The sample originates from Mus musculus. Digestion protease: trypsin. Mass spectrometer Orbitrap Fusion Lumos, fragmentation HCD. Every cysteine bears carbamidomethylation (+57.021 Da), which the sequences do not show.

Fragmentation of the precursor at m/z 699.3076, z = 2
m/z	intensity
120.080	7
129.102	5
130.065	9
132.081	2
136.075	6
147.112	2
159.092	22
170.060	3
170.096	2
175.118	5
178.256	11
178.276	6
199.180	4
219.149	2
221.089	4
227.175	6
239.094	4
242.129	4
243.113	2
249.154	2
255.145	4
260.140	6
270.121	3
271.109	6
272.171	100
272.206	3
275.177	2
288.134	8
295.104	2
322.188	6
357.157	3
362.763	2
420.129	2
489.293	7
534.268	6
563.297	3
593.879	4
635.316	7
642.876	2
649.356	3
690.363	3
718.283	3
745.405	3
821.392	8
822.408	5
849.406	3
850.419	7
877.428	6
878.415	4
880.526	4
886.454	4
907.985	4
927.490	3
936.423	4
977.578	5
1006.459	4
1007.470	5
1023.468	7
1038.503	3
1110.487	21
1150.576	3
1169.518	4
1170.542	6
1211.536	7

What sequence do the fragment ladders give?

The precursor appears at m/z 699.3076 with charge 2+; its neutral mass is 1396.601 Da.

y ions, from the C-terminus, starting at water plus a proton (19.018):
y1 175.118: +156.100 = R
y2 272.171: +97.053 = P
y4 534.268: +262.097 = perhaps D + F, or M + M (order unknown)
y5 635.316: +101.048 = T
y6 821.392: +186.076 = W
y7 936.423: +115.031 = D
y8 1023.468: +87.045 = S
y9 1110.487: +87.019 = S
y10 1211.536: +101.049 = T
Difference between MH+ and the last y ion: 186.07 = W

The steps fix WTSSDWT<262.097>PR, where a mass stands for residues that they leave open.

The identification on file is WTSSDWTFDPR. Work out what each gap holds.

Gap 262.097 -> FD (262.095)
Total: 1396.605 Da calculated, 1396.601 Da from the precursor.

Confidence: very strong, 99%
What each peak is: 272.171 [y2], 159.092 [Imm-W], 1110.487 [y9], 288.134 [b2], 821.392 [y6], 120.080 [Imm-F], 1023.468 [y8], 1211.536 [y10], 635.316 [y5], 260.140 [a2], 534.268 [y4], 175.118 [y1], 936.423 [y7], 255.145 [y2-NH3], 270.121 [b2-H2O], 357.157 [b3-H2O]